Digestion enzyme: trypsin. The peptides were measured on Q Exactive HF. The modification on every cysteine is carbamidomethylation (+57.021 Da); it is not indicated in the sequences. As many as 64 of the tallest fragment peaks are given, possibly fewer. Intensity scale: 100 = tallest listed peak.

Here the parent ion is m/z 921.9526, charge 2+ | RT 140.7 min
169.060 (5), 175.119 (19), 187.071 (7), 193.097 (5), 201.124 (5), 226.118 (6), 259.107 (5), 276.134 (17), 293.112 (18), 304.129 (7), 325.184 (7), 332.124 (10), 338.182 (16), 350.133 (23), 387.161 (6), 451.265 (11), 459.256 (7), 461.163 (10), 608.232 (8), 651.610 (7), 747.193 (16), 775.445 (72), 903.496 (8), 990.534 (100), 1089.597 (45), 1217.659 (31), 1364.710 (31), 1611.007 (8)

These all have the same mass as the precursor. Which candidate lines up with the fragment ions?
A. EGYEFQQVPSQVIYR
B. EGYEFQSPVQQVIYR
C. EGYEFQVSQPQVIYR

Choice C (EGYEFQVSQPQVIYR).

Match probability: 99%
Peak assignments: 169.060 [b2-H2O], 175.119 [y1], 187.071 [b2], 226.118 [int QP], 276.134 [int FQ], 293.112 [int YE], 325.184 [int PQV], 332.124 [b3-H2O], 338.182 [y2], 350.133 [b3], 451.265 [y3], 461.163 [b4-H2O], 608.232 [b5-H2O], 775.445 [y6], 903.496 [y7], 990.534 [y8], 1089.597 [y9], 1217.659 [y10]